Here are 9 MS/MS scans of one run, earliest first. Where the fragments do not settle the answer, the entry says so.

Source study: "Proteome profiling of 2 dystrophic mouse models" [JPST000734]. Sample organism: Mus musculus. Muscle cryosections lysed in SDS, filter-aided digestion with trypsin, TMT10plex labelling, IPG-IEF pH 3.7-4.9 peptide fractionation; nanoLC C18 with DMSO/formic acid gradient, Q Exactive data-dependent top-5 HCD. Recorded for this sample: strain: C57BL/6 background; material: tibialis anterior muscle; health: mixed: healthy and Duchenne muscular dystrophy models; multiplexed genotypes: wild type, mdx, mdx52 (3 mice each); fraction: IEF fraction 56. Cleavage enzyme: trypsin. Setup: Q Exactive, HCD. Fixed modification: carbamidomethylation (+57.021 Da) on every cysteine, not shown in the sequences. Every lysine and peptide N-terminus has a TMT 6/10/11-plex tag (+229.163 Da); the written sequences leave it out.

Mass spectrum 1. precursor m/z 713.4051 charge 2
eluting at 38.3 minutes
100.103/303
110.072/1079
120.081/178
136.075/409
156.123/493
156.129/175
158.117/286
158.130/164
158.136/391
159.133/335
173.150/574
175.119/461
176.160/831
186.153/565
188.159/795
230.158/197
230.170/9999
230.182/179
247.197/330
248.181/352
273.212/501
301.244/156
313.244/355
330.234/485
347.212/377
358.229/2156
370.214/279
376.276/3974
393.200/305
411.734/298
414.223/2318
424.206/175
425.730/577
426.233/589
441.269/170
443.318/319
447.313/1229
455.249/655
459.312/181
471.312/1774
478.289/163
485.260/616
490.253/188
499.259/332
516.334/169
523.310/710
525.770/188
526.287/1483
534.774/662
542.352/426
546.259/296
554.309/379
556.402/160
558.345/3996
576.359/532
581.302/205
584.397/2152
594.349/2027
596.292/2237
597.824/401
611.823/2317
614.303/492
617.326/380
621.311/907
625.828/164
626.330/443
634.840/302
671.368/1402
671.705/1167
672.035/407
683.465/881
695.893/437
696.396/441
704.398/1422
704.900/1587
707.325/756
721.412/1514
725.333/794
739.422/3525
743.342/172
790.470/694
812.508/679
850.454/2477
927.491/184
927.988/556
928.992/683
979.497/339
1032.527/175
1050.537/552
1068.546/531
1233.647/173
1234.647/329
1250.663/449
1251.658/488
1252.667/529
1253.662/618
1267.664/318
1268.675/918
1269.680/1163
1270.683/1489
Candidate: QIIVEEAK with a calcium ion in place of two protons (+37.947 Da); the site is not settled (90%)
Fragment annotation:
230.170,intact tag
330.234,a1
358.229,b1
376.276,y1
443.318,a2
447.313,y2
471.312,b2
556.402,a3
558.345,y3-H2O
576.359,y3
584.397,b3
683.465,b4
704.398,parent-H2O++
704.900,parent-H2O++ isotope
725.333,y4-H2O
743.342,y4
850.454,b5
979.497,b6
1032.527,b7-H2O
1050.537,b7

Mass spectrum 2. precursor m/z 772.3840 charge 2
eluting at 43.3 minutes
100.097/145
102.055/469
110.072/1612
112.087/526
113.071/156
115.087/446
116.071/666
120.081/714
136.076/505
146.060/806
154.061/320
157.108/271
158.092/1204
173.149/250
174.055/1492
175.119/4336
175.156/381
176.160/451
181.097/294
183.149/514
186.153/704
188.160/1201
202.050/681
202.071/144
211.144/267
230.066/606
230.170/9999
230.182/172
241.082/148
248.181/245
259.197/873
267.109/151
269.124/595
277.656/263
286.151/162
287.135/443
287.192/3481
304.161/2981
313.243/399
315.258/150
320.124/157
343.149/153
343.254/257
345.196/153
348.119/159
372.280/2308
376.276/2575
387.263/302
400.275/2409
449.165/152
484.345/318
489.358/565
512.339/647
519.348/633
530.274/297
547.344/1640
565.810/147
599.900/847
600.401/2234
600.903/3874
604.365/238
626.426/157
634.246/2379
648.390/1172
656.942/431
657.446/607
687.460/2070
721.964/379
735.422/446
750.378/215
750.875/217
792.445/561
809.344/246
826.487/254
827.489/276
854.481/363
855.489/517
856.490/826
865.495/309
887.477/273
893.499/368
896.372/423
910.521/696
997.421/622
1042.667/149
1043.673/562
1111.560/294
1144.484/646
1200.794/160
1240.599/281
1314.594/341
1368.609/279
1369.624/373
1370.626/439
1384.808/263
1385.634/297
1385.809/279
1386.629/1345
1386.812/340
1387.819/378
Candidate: GIFTSGTW(+31.99)EER (90%)
Fragment annotation:
102.055,imm(E)
112.087,imm(R-NH3)
120.081,imm(F)
157.108,y1-H2O
158.092,y1-NH3
175.119,y1
230.170,intact tag
259.197,a1
286.151,y2-H2O
287.135,y2-NH3
287.192,b1
304.161,y2
372.280,a2
400.275,b2
449.165,int. TW(+31.99)E
519.348,a3
547.344,b3
634.246,y4-NH3
648.390,b4
735.422,b5
792.445,b6
809.344,y6
865.495,a7
893.499,b7
896.372,y7
997.421,y8
1111.560,b8
1144.484,y9
1240.599,b9

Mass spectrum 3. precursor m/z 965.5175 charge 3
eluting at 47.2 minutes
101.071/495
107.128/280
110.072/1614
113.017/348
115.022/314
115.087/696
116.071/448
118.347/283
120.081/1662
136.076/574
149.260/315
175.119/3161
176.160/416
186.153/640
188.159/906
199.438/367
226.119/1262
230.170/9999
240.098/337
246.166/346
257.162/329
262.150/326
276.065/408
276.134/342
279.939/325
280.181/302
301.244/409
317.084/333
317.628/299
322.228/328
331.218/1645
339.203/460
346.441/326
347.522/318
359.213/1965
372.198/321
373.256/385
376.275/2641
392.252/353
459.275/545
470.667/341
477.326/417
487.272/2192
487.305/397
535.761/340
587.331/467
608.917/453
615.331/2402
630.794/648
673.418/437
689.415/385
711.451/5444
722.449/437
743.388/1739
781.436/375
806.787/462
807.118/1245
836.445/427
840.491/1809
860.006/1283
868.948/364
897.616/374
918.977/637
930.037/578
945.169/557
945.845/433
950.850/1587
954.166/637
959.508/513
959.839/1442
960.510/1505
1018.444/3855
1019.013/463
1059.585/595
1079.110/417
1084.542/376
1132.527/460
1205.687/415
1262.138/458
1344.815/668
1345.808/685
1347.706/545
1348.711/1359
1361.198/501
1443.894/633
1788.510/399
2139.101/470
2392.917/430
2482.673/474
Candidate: EQQQCDRQ(+0.98)FVFKEPQLVVR selected as M+1 (70%); EQQQCDRQFVFKEPQLVVR selected as M+2 (20%)
Fragment annotation under the best match:
101.071,imm(Q)
120.081,imm(F)
175.119,y1
230.170,intact tag
257.162,y2-NH3
331.218,a1
339.203,int. PQL
359.213,b1
373.256,y3
459.275,a2
487.272,b2
587.331,a3
615.331,b3
711.451,y6
722.449,y10++
743.388,b4
840.491,y7
930.037,y13-NH3++
959.508,parent-NH3+++
959.839,parent-NH3+++ isotope
1018.444,b6
1019.013,b12-NH3++
1344.815,y9
1345.808,y9 isotope
1443.894,y10

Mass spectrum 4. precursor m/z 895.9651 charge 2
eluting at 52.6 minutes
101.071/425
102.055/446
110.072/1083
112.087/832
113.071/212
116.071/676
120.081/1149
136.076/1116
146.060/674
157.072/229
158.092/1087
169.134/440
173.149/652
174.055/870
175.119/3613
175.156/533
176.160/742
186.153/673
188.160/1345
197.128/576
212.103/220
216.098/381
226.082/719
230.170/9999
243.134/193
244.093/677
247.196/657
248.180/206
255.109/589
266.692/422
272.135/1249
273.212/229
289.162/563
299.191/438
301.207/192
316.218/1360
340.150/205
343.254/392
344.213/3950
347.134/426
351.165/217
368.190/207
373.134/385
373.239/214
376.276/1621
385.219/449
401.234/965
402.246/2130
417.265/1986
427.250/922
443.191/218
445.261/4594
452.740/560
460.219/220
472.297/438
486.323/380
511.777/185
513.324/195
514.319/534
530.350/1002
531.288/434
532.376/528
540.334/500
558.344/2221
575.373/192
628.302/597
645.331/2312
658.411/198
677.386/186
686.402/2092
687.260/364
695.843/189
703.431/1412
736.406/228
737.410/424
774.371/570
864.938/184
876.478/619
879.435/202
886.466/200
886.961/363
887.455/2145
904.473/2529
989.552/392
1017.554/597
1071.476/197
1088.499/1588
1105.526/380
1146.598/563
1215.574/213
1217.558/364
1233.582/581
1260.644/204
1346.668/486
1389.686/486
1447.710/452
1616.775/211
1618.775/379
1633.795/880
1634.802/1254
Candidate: NTIQW(+31.99)LENELNR (90%)
Fragment annotation:
101.071,imm(Q)
102.055,imm(E)
112.087,imm(R-NH3)
158.092,y1-NH3
175.119,y1
216.098,int. EN-CO
226.082,int. EN-H2O
230.170,intact tag
243.134,int. LE
244.093,int. EN
272.135,y2-NH3
289.162,y2
316.218,a1
344.213,b1
347.134,int. QW(+31.99)
373.134,int. ENE
385.219,y3-NH3
402.246,y3
417.265,a2
427.250,b2-H2O
445.261,b2
460.219,int. IQW(+31.99)
530.350,a3
531.288,y4
540.334,b3-H2O
558.344,b3
628.302,y5-NH3
645.331,y5
658.411,a4
686.402,b4
774.371,y6
876.478,a5
886.466,b5-H2O
886.961,parent-H2O++
887.455,y7
904.473,b5
1017.554,b6
1088.499,y8-NH3
1105.526,y8
1146.598,b7
1215.574,y9-H2O
1233.582,y9
1260.644,b8
1346.668,y10
1389.686,b9
1447.710,y11

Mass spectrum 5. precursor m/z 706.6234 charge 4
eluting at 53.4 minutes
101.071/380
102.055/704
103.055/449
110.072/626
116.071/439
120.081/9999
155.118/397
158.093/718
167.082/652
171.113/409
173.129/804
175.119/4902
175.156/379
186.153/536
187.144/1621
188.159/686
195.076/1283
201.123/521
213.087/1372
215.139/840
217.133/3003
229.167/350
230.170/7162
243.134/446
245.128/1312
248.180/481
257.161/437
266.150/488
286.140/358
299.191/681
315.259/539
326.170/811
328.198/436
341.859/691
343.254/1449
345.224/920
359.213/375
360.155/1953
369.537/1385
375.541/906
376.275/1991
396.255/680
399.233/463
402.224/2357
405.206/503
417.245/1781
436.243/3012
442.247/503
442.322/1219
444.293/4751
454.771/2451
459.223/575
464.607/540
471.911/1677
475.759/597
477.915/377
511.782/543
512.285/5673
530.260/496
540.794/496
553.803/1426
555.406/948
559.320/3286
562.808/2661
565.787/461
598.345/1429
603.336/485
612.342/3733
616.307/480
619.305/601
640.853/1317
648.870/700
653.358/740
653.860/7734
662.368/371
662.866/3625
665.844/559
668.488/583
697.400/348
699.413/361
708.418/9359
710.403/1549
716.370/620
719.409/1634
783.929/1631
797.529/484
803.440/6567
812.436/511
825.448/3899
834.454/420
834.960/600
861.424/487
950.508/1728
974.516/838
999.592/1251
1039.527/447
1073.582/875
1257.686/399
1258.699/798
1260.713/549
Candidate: CH(+15.99)KDDTVTIETVFPFDVAVR (70%); something else (30%)
Fragment annotation:
102.055,imm(E)
110.072,imm(H)
120.081,imm(F)
158.093,y1-NH3
175.119,y1
230.170,intact tag
257.161,y2-NH3
286.140,int. DVA
328.198,y3-NH3
345.224,y3
360.155,int. PFD
402.224,y7++
442.247,b3-NH3++
444.293,y4
459.223,int. PFDV
475.759,y8++
477.915,b8+++
530.260,int. PFDVA
559.320,y5
565.787,b5++
616.307,b6++
665.844,b7++
716.370,b8++
803.440,y7
950.508,y8

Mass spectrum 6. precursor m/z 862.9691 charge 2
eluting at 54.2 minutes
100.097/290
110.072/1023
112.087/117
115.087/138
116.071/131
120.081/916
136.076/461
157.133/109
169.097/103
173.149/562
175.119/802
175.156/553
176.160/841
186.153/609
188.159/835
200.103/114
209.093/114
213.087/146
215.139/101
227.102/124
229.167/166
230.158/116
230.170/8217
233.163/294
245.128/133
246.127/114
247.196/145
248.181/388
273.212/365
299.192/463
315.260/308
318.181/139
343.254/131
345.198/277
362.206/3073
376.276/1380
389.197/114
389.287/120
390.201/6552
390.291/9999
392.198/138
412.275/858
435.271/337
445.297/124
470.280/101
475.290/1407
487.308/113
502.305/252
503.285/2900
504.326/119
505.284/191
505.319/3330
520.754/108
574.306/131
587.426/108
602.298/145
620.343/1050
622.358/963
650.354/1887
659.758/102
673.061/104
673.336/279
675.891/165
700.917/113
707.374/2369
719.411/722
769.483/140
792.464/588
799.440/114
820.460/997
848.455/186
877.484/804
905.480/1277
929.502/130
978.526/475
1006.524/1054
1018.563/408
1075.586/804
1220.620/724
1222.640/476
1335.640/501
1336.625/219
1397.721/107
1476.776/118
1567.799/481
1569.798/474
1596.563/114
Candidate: none found

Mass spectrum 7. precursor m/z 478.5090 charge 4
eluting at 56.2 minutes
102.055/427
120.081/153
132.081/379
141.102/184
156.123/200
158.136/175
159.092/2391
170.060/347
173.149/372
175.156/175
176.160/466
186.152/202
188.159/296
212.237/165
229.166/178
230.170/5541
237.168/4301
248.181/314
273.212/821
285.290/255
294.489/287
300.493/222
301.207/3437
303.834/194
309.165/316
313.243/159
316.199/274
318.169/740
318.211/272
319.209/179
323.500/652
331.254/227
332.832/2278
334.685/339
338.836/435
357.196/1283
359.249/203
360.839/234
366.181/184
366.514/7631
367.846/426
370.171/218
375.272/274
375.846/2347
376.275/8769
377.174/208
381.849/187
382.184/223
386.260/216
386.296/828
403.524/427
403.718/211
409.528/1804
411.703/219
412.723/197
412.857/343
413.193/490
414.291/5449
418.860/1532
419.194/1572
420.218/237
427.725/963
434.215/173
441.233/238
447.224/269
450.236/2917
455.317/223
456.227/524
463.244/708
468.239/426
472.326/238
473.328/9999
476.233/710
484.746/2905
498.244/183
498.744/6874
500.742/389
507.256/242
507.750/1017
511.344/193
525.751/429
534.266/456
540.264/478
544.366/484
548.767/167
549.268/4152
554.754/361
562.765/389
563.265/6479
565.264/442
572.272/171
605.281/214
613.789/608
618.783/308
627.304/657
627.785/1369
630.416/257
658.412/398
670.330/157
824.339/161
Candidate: ALPFWNEEIAPK + a calcium ion in place of two protons (+37.947 Da) (site open) (90%)
Fragment annotation:
102.055,imm(E)
120.081,imm(F)
159.092,imm(W)
230.170,intact tag
237.168,y2++
273.212,a1
301.207,b1
359.249,y1-NH3
376.275,y1
386.296,a2
414.291,b2
455.317,y2-H2O
468.239,y6-H2O++
473.328,y2
511.344,b3
525.751,y7-NH3++
534.266,y7++
544.366,y3
627.304,y8++
630.416,a4
658.412,b4

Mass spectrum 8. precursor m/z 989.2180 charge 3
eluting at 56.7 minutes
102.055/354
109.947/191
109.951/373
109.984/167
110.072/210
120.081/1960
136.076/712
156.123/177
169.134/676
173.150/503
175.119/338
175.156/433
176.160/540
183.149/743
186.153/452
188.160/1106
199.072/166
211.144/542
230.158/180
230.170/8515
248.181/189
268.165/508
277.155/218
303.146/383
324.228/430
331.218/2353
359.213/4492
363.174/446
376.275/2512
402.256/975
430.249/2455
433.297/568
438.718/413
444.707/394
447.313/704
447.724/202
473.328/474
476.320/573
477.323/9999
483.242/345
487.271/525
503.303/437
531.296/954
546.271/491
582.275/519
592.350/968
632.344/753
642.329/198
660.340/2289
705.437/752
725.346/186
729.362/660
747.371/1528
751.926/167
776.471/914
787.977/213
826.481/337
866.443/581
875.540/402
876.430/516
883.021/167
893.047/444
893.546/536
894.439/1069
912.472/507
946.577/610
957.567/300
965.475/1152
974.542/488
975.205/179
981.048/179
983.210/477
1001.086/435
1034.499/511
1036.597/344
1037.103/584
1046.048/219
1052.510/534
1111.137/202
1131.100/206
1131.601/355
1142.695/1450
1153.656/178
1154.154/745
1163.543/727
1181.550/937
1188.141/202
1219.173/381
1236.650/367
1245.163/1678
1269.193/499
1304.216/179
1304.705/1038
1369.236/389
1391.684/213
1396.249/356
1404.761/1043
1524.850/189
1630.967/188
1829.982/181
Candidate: no peptide assigned

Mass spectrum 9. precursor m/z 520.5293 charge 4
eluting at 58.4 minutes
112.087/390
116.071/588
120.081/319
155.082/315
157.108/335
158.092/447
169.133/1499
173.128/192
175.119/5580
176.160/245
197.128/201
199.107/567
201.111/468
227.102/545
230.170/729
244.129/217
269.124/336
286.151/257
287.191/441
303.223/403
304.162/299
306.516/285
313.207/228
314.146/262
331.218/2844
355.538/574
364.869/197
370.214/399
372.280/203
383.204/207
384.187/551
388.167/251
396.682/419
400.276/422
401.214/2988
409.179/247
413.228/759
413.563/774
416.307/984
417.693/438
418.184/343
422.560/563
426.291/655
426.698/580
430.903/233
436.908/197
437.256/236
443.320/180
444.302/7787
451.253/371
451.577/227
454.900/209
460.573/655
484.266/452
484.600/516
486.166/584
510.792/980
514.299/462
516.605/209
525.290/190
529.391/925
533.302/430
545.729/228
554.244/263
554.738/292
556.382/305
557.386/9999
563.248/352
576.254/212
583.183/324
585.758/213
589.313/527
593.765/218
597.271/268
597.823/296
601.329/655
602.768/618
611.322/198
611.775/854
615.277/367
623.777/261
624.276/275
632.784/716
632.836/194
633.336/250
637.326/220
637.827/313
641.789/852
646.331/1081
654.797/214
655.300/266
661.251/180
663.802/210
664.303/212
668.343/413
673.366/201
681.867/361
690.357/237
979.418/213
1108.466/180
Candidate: TLLPVPTFENVSIPER with a calcium ion in place of two protons (+37.947 Da); the site is not settled (90%)
Fragment annotation:
112.087,imm(R-NH3)
120.081,imm(F)
157.108,y1-H2O
158.092,y1-NH3
169.133,int. PV-CO
175.119,y1
197.128,int. PV
199.107,int. PT
201.111,y3++
227.102,int. PE
230.170,intact tag
286.151,y2-H2O
303.223,a1
304.162,y2
331.218,b1
383.204,y3-H2O
384.187,y3-NH3
401.214,y3
416.307,a2
426.291,b2-H2O
444.302,b2
514.299,y4
529.391,a3
557.386,b3
601.329,y5
615.277,y10++
654.797,y11-H2O++
655.300,y11-H2O++ isotope
663.802,y11++
664.303,y11++ isotope